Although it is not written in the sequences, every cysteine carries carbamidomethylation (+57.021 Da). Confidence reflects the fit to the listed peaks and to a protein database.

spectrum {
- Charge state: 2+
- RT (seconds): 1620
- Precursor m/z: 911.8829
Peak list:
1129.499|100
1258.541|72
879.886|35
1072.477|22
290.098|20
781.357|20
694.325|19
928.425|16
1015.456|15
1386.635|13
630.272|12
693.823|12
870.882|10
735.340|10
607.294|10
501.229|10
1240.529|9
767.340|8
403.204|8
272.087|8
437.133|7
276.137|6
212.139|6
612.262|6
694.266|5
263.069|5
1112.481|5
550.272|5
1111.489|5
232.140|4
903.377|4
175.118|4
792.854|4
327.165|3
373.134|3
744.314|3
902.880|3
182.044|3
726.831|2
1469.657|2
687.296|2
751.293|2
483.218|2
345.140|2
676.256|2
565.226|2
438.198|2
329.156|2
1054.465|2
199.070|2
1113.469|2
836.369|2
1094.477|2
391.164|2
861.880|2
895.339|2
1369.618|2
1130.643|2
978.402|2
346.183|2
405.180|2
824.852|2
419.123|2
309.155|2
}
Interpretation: SSDM[Oxidation]KEGGSFSSGFGNGR
Match probability: 0.99
PTMs: oxidation on M4 | Chemical formula: C73H111N23O30S | Matched intensity: 91% | Backbone bonds with an ion: 16 of 17 | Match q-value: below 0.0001 | Protein match: SusC-like TonB-dependent receptor (Fjoh_0736, A5FLZ8) | Order taken from the database: none
Fragment annotation: 1129.499 = y12; 1258.541 = y13; 879.886 = prec-CH4SO(2+); 1072.477 = y11; 290.098 = b3; 781.357 = y8; 694.325 = y7; 928.425 = y9; 1015.456 = y10; 1386.635 = y14; 630.272 = b6-CH4SO; 693.823 = y14(2+); 735.340 = y15-CH4SO(2+); 607.294 = y6; 501.229 = b5-CH4SO; 1240.529 = y13-H2O; 767.340 = y15(2+); 403.204 = y4; 272.087 = b3-H2O; 437.133 = b4; 276.137 = internal M[Oxidation]K; 694.266 = b6; 263.069 = internal DM[Oxidation]; 1112.481 = y12-NH3; 550.272 = y5; 1111.489 = y12-H2O; 232.140 = y2; 903.377 = prec-NH3(2+); 175.118 = y1; 792.854 = y16-CH4SO(2+); 373.134 = b4-CH4SO; 744.314 = b8-CH4SO; 902.880 = prec-H2O(2+); 687.296 = b7-CH4SO; 751.293 = b7; 676.256 = b6-H2O; 565.226 = b5; 329.156 = y3-NH3; 1054.465 = y11-H2O; 391.164 = internal DM[Oxidation]K; 895.339 = b9; 1369.618 = y14-NH3; 346.183 = y3; 405.180 = internal M[Oxidation]KE; 824.852 = y16(2+); 419.123 = b4-H2O

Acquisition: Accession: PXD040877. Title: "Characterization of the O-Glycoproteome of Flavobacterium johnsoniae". In terms of species, the sample is from Flavobacterium johnsoniae UW101. Experimental condition: strain: UW101; extract: SDS-PAGE gel bands, trypsin digest. Proteolysis: trypsin. Data were collected on Orbitrap Fusion Lumos.